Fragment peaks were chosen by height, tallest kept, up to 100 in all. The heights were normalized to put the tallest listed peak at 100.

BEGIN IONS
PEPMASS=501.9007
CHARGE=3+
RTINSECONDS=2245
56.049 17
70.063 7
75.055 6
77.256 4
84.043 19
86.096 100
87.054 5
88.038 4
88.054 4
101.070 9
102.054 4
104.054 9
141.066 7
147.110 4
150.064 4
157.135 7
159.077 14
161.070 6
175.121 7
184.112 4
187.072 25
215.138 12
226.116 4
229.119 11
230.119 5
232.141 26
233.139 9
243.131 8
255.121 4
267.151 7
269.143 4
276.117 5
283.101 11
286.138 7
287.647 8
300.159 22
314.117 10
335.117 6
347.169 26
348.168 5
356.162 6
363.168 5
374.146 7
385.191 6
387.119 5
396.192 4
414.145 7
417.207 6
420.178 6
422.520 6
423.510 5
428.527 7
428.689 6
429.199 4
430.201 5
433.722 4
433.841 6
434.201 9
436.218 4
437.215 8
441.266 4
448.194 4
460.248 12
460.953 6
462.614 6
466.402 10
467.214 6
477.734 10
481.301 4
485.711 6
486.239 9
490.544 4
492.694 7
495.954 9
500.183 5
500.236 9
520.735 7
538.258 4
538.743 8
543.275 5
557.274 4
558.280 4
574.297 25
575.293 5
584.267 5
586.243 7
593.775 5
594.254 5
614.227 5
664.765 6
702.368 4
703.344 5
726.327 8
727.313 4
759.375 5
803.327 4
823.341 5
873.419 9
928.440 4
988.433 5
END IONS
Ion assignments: 175.121 = y(1) +R, 232.141 = y(2) +G, 347.169 = y(3) +D, 460.248 = y(4) +L, 574.297 = y(5) +N, 287.647 = y(5)²⁺, 759.375 = y(7) +GQ, 873.419 = y(8) +N, 437.215 = y(8)²⁺, 538.258 = y(10)²⁺ +AM, 187.072 = b(2) +DA, 300.159 = b(3) +I, 429.199 = b(4) +E, 500.236 = b(5) +A, 557.274 = y(5)-NH3, 593.775 = y(11)-H2O²⁺, 594.254 = y(11)-NH3²⁺, 727.313 = b(7)-H2O, 88.038 = a(1), 159.077 = a(2), 229.119 = int(LD), 84.043 = imm E-H2O, 86.096 = imm L/I, 101.070 = imm Q, 104.054 = imm M
ID: DAIEAMNGQNLDGR
Confidence in the match: near certain
Modified residues: none | Mass error: +1.3 ppm | Cleavages seen: 11 of 13 | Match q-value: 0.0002 | Order not fixed by the main ion series: D1-A2, G8-Q9

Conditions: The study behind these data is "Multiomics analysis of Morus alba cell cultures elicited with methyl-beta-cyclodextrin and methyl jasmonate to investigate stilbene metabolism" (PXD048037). The sample originates from Morus alba. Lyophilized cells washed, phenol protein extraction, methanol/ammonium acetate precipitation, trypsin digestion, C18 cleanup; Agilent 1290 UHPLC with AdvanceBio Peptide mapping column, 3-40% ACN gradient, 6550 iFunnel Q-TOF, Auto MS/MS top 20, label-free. Experimental condition: material: suspension culture cells; extract: total protein, phenol extraction, tryptic digest; time: 24 h. Protein cleavage by trypsin. MS instrument: 6550 iFunnel Q-TOF LC/MS | fragmentation: CID.